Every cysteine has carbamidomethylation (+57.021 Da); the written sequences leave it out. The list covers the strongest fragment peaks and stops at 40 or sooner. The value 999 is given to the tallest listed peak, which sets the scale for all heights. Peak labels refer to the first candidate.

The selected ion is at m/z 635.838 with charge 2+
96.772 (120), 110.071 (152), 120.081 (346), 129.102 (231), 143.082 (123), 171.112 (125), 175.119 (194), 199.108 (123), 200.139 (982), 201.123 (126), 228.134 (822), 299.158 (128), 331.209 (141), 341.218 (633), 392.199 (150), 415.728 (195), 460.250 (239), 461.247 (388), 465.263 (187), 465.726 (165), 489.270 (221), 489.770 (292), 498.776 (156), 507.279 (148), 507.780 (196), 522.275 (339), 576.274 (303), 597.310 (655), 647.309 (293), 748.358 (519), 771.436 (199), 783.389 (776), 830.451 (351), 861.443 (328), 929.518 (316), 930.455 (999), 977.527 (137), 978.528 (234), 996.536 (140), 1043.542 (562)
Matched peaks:
Imm-H	110.071
Imm-F	120.081
y1	175.119
a2	200.139
b2	228.134
y5(2+)	299.158
y3	331.209
b3	341.218
y6(2+)	392.199
y4	460.250
y8(2+)	522.275
y5	597.310
y6	783.389
y7	930.455
y8	1043.542
Best hit: NLLFWHEVGR (prob. 99%)
Calculated monoisotopic mass: 1269.6618 Da | Matched intensity: 56% | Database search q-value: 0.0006

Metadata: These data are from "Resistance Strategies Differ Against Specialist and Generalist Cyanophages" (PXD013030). Sample conditions: organism: Synechococcus; treatment: cyanophage infection. Proteins were proteolysed with trypsin. Acquisition: HCD on Q Exactive.